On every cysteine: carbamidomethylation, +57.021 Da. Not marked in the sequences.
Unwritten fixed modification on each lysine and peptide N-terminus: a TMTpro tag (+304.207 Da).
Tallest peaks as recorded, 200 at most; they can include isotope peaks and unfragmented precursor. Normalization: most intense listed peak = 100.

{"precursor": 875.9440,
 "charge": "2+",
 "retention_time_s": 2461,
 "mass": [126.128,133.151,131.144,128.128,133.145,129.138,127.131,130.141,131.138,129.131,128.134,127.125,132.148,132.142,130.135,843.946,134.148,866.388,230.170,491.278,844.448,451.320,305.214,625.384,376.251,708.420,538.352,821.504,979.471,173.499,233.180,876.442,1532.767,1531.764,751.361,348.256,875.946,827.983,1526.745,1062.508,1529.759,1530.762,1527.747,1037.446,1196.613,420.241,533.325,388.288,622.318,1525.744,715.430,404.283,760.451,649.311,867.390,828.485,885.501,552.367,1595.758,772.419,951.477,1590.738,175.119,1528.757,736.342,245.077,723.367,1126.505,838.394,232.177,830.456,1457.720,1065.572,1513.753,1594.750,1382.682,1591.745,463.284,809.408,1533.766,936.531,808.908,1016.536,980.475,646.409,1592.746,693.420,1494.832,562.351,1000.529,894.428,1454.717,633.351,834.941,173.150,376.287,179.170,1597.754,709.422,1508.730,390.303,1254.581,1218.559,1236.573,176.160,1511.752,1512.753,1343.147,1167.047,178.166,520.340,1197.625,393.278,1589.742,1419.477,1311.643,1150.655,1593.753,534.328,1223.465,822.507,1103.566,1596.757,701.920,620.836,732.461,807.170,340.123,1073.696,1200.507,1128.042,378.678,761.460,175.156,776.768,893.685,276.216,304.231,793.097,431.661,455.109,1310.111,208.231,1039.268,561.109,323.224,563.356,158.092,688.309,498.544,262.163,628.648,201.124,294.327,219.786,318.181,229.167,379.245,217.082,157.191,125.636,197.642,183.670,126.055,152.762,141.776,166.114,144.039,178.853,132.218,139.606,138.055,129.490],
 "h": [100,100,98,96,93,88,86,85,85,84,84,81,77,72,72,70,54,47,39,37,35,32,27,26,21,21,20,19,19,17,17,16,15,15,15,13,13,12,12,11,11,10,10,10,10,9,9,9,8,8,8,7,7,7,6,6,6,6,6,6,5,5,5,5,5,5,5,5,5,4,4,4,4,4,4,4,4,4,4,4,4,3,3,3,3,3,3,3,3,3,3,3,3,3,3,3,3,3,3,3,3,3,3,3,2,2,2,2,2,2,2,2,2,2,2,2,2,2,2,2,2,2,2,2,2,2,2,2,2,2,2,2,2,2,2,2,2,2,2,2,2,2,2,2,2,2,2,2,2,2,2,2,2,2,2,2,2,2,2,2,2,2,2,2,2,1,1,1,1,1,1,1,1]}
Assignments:
451.320 y1 +K
538.352 y2 +S
625.384 y3 +S
772.419 y4 +M(+15.99)
885.501 y5 +L
1000.529 y6 +D
376.251 b1 +A
491.278 b2 +D
622.318 b3 +M
751.361 b4 +E
866.388 b5 +D
979.471 b6 +L
1126.505 b7 +M(+15.99)
520.340 y2-H2O
708.420 y4-CH4SO
821.504 y5-CH4SO
936.531 y6-CH4SO
1065.572 y7-CH4SO
1196.613 y8-CH4SO
1311.643 y9-CH4SO
1062.508 b7-CH4SO
1236.573 b9-CH4SO
348.256 a1
463.284 a2
723.367 a4
838.394 a5
951.477 a6
843.946 parent-CH4SO++
875.946 parent++
305.214 intact tag
126.128 tag reporter
127.125 tag reporter
127.131 tag reporter
128.128 tag reporter
128.134 tag reporter
129.131 tag reporter
129.138 tag reporter
130.135 tag reporter
130.141 tag reporter
131.138 tag reporter
131.144 tag reporter
132.142 tag reporter
132.148 tag reporter
133.145 tag reporter
133.151 tag reporter
134.148 tag reporter
709.422 y4-CH4SO isotope
822.507 y5-CH4SO isotope
844.448 parent-CH4SO++ isotope
867.390 b5 isotope
876.442 parent++ isotope
980.475 b6 isotope
1197.625 y8-CH4SO isotope
Match: ADMEDLM(+15.99)SSK [0.99]
Elemental formula: C60[13C]14H125N13[15N]4O26S2 | Calculated monoisotopic mass: 1749.8774 Da | Precursor mass error: -2.3 ppm | Bond coverage: 9 of 9 | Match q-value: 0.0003 | Neutral mass: 1749.873 Da

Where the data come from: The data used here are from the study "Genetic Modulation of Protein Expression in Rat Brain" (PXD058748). Sample organism: Rattus norvegicus. Conditions of this sample: material: whole brain. Digestion enzyme: trypsin. The measurements used Orbitrap Fusion as the mass spectrometer and HCD for fragmentation.